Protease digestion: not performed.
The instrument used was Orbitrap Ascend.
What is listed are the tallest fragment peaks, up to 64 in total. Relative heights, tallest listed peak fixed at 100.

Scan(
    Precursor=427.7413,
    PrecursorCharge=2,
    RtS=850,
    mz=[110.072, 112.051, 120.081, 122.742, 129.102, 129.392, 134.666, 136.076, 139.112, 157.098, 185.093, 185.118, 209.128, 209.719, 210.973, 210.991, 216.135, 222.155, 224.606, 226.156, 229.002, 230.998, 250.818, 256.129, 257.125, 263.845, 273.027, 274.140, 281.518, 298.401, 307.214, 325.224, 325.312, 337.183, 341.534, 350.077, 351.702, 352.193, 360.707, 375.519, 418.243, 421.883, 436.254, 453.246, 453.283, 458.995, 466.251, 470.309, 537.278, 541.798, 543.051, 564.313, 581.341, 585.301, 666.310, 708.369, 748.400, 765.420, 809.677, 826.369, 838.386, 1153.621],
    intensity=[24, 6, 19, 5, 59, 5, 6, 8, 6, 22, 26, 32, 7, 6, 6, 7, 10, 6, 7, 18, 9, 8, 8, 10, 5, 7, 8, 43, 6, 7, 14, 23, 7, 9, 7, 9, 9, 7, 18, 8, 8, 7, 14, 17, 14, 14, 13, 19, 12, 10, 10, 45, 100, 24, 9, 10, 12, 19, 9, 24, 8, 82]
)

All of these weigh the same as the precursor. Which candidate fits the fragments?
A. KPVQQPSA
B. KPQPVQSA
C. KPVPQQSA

A.

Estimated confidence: very strong
Ions assigned:
209.13,b2-17
226.16,b2
256.13,y3-18
274.14,y3
307.21,b3-18
325.22,b3
436.25,b4-17
453.25,internal PVQQ
453.28,b4
564.31,b5-17
581.34,b5
708.37,y7-18
748.40,b7-17
765.42,b7